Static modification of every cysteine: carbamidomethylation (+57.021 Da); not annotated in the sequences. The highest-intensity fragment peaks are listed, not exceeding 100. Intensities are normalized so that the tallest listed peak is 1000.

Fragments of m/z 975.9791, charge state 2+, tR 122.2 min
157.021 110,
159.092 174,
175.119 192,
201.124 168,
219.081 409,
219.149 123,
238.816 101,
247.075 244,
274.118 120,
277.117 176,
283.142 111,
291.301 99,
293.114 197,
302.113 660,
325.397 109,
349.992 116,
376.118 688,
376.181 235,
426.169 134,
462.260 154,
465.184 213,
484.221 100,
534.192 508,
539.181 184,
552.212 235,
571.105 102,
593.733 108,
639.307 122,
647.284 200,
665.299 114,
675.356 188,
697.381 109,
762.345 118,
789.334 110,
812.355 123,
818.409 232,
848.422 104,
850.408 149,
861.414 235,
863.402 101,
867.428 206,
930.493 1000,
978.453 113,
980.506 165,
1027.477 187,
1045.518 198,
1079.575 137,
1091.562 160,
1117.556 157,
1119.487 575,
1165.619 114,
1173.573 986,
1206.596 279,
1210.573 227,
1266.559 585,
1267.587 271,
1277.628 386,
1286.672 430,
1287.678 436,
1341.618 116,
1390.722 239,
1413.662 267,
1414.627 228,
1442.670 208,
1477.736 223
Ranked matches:
  DWYSILGADPSANVSDLK 90%
Error: +3.4 ppm
Intensity explained: 36%
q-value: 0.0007
Neutral mass: 1949.944 Da
Explained peaks: 930.493 = y9; 1173.573 = y12; 302.113 = b2; 534.192 = b4-H2O; 1287.678 = y13 isotope; 1286.672 = y13; 552.212 = b4; 465.184 = b3; 647.284 = b5-H2O; 1045.518 = y10; 675.356 = y6; 159.092 = W immonium; 462.260 = y4; 274.118 = a2; 665.299 = b5

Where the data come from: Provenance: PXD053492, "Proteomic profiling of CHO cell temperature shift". The specimen is from Cricetulus griseus. Experimental condition: strain: CHO-K1 (monoclonal antibody producing); material: cells; medium: SFM-II; treatment: temperature shift to 31 °C. The protease used was trypsin. Note that the data were acquired on Orbitrap Eclipse with HCD fragmentation.